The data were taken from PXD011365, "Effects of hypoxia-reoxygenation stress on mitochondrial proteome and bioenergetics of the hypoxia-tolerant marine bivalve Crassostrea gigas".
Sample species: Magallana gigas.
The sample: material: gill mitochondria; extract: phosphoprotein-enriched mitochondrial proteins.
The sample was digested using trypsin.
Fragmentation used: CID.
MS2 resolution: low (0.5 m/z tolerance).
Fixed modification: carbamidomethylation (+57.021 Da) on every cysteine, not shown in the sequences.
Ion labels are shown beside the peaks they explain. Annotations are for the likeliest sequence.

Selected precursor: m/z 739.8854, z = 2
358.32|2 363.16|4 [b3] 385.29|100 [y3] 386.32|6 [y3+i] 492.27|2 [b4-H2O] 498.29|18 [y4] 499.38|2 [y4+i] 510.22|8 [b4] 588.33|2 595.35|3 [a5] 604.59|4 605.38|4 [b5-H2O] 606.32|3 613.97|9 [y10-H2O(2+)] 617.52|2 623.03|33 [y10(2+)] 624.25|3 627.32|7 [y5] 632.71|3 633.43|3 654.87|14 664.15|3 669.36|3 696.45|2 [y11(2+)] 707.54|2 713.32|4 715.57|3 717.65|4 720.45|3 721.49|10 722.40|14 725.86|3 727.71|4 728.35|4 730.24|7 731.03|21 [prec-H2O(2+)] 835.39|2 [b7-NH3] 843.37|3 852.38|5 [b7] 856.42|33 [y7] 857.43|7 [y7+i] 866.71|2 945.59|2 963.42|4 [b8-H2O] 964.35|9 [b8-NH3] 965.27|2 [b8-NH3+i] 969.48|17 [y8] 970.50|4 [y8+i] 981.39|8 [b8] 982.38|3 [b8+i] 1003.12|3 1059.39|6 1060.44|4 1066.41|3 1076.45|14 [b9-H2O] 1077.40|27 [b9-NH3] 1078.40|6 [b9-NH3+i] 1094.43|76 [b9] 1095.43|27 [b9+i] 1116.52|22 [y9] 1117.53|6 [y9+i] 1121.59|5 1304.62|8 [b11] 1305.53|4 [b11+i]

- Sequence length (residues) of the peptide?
  Residues: 12.

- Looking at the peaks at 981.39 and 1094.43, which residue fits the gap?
  The interval measures 113.04 and matches leucine or isoleucine (L/I), residue mass 113.08.

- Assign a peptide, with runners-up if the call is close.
  SFQFLNDEIPIR
Est. probability: 99%

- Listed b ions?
  b3, b4, b7, b8, b9 and b11.